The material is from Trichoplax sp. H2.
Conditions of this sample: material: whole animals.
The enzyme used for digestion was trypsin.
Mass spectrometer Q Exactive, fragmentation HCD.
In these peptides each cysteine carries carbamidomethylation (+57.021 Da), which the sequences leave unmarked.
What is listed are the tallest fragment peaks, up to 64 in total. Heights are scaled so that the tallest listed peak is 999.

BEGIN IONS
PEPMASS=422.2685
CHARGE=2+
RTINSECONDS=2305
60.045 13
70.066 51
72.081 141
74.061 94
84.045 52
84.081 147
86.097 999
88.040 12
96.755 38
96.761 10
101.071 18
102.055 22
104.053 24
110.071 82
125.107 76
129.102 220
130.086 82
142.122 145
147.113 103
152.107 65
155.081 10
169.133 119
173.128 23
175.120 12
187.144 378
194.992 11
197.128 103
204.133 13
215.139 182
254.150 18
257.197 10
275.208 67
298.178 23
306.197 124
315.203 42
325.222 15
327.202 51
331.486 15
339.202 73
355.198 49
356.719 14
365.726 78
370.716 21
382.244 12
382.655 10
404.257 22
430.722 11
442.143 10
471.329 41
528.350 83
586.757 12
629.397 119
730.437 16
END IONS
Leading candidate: LTTGPVKK
Confidence: near certain
PTMs: none
Formula: C38H70N10O11
Theoretical neutral mass: 842.5226 Da
Error: -0.1 ppm
Matched intensity: 77%
Backbone bonds with an ion: 6 of 7
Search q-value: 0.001
Observed mass: 842.522 Da
Residues the ladder does not order: P5-V6
Fragment assignments:
P immonium 70.07
V immonium 72.08
T immonium 74.06
K-NH3 immonium 84.08
L/I immonium 86.10
y1-H2O 129.10
y1-NH3 130.09
y1 147.11
int(GP) 155.08
a2 187.14
b2-H2O 197.13
b2 215.14
int(GPV) 254.15
y2-H2O 257.20
y2 275.21
b3-H2O 298.18
y6-H2O++ 306.20
y6++ 315.20
int(PVK) 325.22
b4-H2O 355.20
y7-H2O++ 356.72
y7++ 365.73
int(GPVK) 382.24
y4 471.33
y5 528.35
y6 629.40